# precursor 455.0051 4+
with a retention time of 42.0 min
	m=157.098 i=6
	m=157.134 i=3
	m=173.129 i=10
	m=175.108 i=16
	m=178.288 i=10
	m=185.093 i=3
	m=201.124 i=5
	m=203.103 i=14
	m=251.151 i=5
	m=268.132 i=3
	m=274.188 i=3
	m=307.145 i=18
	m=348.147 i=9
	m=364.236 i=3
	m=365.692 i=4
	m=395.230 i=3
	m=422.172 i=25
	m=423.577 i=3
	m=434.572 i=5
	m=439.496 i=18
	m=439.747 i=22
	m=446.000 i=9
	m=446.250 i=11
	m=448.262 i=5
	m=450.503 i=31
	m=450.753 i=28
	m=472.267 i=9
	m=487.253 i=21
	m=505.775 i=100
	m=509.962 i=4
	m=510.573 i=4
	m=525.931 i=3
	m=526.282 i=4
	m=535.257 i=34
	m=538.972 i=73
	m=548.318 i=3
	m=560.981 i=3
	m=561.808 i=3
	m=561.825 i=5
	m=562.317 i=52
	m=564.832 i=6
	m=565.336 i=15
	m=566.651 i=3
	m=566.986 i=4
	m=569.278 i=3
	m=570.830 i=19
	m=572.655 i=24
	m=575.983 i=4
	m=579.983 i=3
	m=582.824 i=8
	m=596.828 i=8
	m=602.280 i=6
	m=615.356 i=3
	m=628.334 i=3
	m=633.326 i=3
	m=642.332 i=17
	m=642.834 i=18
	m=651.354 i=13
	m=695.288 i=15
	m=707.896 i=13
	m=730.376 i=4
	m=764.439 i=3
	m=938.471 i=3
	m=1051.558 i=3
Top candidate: TTSILHLLAHKDPNEK (almost certain, 99%)
Explained intensity: 37%
Bond coverage: 11 of 15
Source protein: Zinc chaperone YeiR (yeiR, P33030)
Residues: 16-31
Organism: Escherichia coli
Neutral mass: 1815.991 Da
Annotation: a2 (175.108), b2-H2O (185.093), b2 (203.103), int(ILH) (364.236), y6(2+) (365.692), y11(3+) (434.572), precursor-H2O(4+) (450.503), precursor-NH3(4+) (450.753), y12(3+) (472.267), y4 (487.253), y13(3+) (509.962), y9(2+) (526.282), y14(3+) (538.972), y15(3+) (572.655), y10(2+) (582.824), y5 (602.280), y11(2+) (651.354), y12(2+) (707.896), y6 (730.376), y13(2+) (764.439), y8 (938.471), y9 (1051.558)

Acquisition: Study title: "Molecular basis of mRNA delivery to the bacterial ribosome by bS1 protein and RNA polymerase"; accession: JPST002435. The sample originates from Escherichia coli. Sample details: fraction: peptide SEC fraction 10. Proteolysis: trypsin. Setup: Orbitrap Fusion Lumos, HCD.